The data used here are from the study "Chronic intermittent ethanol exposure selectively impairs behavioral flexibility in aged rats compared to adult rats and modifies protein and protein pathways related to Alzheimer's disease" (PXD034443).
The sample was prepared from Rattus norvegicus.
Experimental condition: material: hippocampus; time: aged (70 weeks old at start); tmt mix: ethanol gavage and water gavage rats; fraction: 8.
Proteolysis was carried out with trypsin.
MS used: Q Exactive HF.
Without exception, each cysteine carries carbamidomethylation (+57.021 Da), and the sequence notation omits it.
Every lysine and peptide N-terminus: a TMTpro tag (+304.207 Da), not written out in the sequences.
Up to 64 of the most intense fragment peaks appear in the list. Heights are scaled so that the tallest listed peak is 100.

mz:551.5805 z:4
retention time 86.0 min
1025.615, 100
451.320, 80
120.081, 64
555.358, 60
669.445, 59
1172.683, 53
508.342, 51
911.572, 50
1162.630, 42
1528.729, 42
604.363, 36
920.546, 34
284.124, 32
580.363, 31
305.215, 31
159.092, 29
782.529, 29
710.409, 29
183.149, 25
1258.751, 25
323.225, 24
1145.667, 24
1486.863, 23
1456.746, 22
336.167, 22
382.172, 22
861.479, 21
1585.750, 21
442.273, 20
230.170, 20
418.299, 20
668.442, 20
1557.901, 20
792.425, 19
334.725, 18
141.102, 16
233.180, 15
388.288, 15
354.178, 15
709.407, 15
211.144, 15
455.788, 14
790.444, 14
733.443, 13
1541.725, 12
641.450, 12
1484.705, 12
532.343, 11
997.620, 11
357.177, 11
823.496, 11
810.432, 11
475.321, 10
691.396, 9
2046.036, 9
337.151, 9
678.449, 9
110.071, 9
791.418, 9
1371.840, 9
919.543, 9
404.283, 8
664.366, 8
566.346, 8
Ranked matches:
* HLIIENFIPLEEK (confidence 0.99)
PTMs: only the fixed ones
Formula: C91[13C]14H169N19[15N]4O27
Theoretical neutral mass: 2202.2909 Da
Mass error: +0.9 ppm
Matched intensity: 25%
Species: Rattus norvegicus
Measured neutral mass: 2202.293 Da
Order not shown by the fragments: I4-E5, N6-I8, P9-L10
Peak annotations:
1025.615, 100 "unassigned"
451.320, 80 "y_1"
120.081, 64 "immonium F"
555.358, 60 "b_2"
669.445, 59 "unassigned"
1172.683, 53 "unassigned"
508.342, 51 "unassigned"
911.572, 50 "unassigned"
1162.630, 42 "unassigned"
1528.729, 42 "unassigned"
604.363, 36 "unassigned"
920.546, 34 "unassigned"
284.124, 32 "unassigned"
580.363, 31 "y_2"
305.215, 31 "whole tag"
159.092, 29 "unassigned"
782.529, 29 "unassigned"
710.409, 29 "unassigned"
183.149, 25 "unassigned"
1258.751, 25 "unassigned"
323.225, 24 "unassigned"
1145.667, 24 "unassigned"
1486.863, 23 "unassigned"
1456.746, 22 "unassigned"
336.167, 22 "unassigned"
382.172, 22 "unassigned"
861.479, 21 "unassigned"
1585.750, 21 "unassigned"
442.273, 20 "b_1"
230.170, 20 "unassigned"
418.299, 20 "unassigned"
668.442, 20 "b_3"
1557.901, 20 "unassigned"
792.425, 19 "unassigned"
334.725, 18 "b_3++"
141.102, 16 "unassigned"
233.180, 15 "unassigned"
388.288, 15 "unassigned"
354.178, 15 "unassigned"
709.407, 15 "y_3"
211.144, 15 "unassigned"
455.788, 14 "b_5++"
790.444, 14 "unassigned"
733.443, 13 "unassigned"
1541.725, 12 "unassigned"
641.450, 12 "unassigned"
1484.705, 12 "unassigned"
532.343, 11 "unassigned"
997.620, 11 "unassigned"
357.177, 11 "internal IEN"
823.496, 11 "unassigned"
810.432, 11 "unassigned"
475.321, 10 "unassigned"
691.396, 9 "y_3-H2O"
2046.036, 9 "unassigned"
337.151, 9 "unassigned"
678.449, 9 "unassigned"
110.071, 9 "immonium H"
791.418, 9 "unassigned"
1371.840, 9 "unassigned"
919.543, 9 "y_5"
404.283, 8 "unassigned"
664.366, 8 "unassigned"
566.346, 8 "unassigned"